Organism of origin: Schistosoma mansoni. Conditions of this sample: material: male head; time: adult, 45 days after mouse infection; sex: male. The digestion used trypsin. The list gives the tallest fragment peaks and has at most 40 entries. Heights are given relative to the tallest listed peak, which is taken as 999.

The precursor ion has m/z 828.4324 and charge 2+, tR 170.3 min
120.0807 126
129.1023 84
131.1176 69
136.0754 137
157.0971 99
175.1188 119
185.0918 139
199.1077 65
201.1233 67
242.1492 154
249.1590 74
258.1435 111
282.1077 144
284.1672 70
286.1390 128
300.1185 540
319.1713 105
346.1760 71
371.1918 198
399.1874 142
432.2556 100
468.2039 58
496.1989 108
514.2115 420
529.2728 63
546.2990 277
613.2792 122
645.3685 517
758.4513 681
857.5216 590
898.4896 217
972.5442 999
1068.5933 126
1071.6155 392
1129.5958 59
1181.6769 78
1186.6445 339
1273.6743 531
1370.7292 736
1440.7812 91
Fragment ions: y1 = 175.1188; y3 = 319.1713; y4 = 432.2556; y5 = 546.2990; y6 = 645.3685; y7 = 758.4513; y8 = 857.5216; y9 = 972.5442; y10 = 1071.6155; y11 = 1186.6445; y12 = 1273.6743; y13 = 1370.7292; b3 = 286.1390; y5-17 = 529.2728; a3 = 258.1435; int PS-28 = 157.0971; int PS = 185.0918; int LS = 201.1233; int PSD-18 = 282.1077; int PSD = 300.1185; int PSDV = 399.1874; int PSDVD = 514.2115; int PSDVDV = 613.2792
Peptide candidates:
1) N[Deamidated]GLPSDVDVIVNLSGR | fairly high, 95%
Mods: deamidation on N1; Formula: C70H118N20O26; Calculated monoisotopic mass: 1654.8526 Da; Error: -1.4 ppm; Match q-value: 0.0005; Neutral mass: 1654.850 Da